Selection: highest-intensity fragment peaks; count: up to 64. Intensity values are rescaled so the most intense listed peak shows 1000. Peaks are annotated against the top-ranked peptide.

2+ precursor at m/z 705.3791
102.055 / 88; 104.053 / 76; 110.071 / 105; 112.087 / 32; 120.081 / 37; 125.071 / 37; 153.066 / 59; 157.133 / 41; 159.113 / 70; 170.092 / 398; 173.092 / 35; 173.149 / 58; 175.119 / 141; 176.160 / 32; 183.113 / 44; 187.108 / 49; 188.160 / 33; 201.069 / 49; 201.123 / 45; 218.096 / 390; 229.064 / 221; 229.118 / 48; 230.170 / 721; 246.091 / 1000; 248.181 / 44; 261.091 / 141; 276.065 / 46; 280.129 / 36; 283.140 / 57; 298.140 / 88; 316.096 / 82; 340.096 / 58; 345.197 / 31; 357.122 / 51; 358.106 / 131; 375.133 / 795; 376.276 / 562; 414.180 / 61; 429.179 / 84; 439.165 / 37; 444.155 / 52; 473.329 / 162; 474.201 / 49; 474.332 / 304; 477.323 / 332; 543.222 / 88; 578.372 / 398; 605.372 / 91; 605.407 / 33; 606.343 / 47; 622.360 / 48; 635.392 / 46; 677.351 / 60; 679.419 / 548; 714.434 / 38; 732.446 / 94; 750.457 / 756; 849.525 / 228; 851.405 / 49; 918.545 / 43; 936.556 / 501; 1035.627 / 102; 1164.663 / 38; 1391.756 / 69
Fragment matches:
mz,ion
376.276,y1 +K[TMT6plex]
477.323,y2 +T
578.372,y3 +T
679.419,y4 +T
750.457,y5 +A
849.525,y6 +V
936.556,y7 +S
1035.627,y8 +V
1164.663,y9 +E
246.091,b2 +NM
375.133,b3 +E
474.201,b4 +V
732.446,y5-H2O
918.545,y7-H2O
229.064,b2-NH3
357.122,b3-H2O
358.106,b3-NH3
543.222,b5-H2O
218.096,a2
159.113,VS-CO internal
173.092,AT internal
187.108,VS internal
201.123,EV-CO internal
229.118,EV internal
261.091,ME internal
102.055,imm. E
104.053,imm. M
230.170,cleaved tag
Likeliest peptide: NMEVSVATTTK[TMT6plex] (prob. 99%)
Mods: a TMT 6/10/11-plex tag on K11 | Share of listed intensity explained: 74% | Backbone bonds with an ion: 9 of 10 | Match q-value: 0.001 | Protein: Apolipoprotein B-100 (APOB, P04114) | Position in protein: 3420-3430 | Organism: Homo sapiens | Precursor neutral mass: 1408.744 Da | Residues whose order the peaks leave open: N1-M2

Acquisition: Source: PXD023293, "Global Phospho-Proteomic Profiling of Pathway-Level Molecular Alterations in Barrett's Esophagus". Species of origin: Homo sapiens. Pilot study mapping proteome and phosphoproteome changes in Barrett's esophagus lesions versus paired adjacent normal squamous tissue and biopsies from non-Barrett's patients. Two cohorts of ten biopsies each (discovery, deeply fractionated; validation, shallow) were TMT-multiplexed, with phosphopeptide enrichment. Recorded for this sample: material: esophageal biopsy; multiplexed: Barrett's esophagus, paired adjacent normal and non-Barrett's control biopsies. For digestion, trypsin was used. MS instrument: Q Exactive HF-X. Fragment m/z values are singly charged equivalents where a charge could be assigned, and as recorded otherwise.